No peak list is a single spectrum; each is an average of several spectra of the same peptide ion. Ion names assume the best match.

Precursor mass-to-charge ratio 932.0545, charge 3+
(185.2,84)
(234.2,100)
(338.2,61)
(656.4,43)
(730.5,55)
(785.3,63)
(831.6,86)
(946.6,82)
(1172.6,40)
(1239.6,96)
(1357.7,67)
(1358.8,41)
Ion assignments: 234.2 is y2, 831.6 is y7, 946.6 is y8, 1357.7 is b12, 1172.6 is y10-NH3, 1358.8 is b12 13C
Top candidate: VSMYDEDNNSSDTM(+15.99)NEDC(+57.02)KPIVSK, 30% / VSM(+15.99)YDEDNNSSDTMNEDC(+57.02)KPIVSK, 30%
The peaks do not settle the modification site.

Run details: Origin (species): Zea mays. How were the ions fragmented? By HCD. Fragment masses are of low resolution, good to about 0.5 m/z.